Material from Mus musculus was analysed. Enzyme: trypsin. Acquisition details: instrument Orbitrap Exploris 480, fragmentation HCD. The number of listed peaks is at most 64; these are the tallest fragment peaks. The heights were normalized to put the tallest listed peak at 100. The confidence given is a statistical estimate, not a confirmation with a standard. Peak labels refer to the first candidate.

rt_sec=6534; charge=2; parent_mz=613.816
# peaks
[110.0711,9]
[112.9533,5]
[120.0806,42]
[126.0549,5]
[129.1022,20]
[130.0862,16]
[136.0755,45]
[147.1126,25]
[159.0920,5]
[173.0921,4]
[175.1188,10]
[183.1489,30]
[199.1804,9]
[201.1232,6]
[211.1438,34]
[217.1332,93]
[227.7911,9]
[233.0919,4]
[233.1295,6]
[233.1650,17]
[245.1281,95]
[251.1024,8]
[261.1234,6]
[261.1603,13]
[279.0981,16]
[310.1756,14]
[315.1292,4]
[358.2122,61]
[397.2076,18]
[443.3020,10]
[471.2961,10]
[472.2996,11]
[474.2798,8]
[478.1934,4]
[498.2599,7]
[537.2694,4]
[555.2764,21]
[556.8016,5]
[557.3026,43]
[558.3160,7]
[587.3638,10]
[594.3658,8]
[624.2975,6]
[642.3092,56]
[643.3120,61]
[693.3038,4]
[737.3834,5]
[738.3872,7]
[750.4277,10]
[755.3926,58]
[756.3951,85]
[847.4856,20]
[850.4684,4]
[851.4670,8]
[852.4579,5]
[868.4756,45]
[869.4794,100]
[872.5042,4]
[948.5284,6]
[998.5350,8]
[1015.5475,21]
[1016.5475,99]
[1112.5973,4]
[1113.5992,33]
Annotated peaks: 175.12 [y1 +R], 474.28 [y3 +IW], 587.36 [y4 +I], 750.43 [y5 +Y], 847.49 [y6 +P], 948.53 [y7 +T], 279.10 [b2 +YD], 251.10 [a2], 136.08 [Imm-Y], 159.09 [Imm-W]
Candidate: YDTPYIIWR
Certainty: 0.90
Modified residues: none; Share of listed intensity explained: 10%; Protein: GRAM domain-containing protein 4 (Gramd4, Q8CB44); Organism: Mus musculus; Measured neutral mass: 1225.617 Da